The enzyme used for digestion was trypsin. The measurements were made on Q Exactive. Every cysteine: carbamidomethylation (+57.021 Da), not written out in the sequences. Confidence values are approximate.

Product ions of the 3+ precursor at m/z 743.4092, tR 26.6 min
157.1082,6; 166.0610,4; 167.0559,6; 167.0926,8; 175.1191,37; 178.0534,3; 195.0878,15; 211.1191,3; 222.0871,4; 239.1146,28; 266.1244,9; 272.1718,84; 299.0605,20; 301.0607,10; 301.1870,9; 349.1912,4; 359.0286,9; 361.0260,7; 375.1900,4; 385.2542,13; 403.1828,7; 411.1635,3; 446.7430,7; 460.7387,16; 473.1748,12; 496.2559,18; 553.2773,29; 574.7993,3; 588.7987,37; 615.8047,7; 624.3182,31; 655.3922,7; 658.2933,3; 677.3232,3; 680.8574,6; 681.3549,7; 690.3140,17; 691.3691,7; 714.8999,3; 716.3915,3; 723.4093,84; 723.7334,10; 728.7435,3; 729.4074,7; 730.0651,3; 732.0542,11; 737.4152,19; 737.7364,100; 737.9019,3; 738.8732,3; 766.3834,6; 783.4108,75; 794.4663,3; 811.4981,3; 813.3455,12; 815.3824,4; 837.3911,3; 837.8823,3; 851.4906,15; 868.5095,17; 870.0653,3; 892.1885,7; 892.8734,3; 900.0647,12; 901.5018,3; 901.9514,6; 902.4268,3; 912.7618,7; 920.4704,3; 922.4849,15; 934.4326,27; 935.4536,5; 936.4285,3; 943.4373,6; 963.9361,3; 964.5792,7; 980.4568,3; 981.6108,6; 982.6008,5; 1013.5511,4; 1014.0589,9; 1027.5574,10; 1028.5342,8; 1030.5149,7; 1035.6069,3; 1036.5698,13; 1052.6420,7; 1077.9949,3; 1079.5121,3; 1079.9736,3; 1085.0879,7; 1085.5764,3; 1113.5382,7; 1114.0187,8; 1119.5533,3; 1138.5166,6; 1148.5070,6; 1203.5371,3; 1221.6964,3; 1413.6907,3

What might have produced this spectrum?
#1 RAAQAAVDHANAALGGVGGRPLR (prob. 0.99)

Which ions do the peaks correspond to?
{"157.1082": "y1-H2O", "175.1191": "y1", "211.1191": "b2-NH3", "385.2542": "y3", "460.7387": "b9++", "496.2559": "b10++", "553.2773": "b11++", "588.7987": "b12++", "615.8047": "b13-NH3++", "624.3182": "b13++", "655.3922": "y6", "680.8574": "b14++", "681.3549": "b14++ 13C", "714.8999": "y15-NH3++", "723.4093": "y15++", "737.4152": "precursor-H2O+++", "737.7364": "precursor-NH3+++", "766.3834": "b8-NH3", "783.4108": "b8", "794.4663": "y8-NH3", "811.4981": "y8", "851.4906": "y9-NH3", "868.5095": "y9", "901.5018": "y19++", "920.4704": "b9", "922.4849": "b20++", "964.5792": "y10-NH3", "981.6108": "y10", "1027.5574": "b22++", "1035.6069": "y11-NH3", "1036.5698": "y22++", "1052.6420": "y11"}

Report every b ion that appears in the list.
b8, b9, b10, b11, b12, b13, b14, b20 and b22.

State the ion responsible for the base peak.
That peak, m/z 737.7364, is precursor-NH3+++: the whole peptide after loss of ammonia.

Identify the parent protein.
High-affinity branched chain amino acid ABC transporter, amino acid-binding protein (FRAAL0792, Q0RSK1), residues 21 to 43.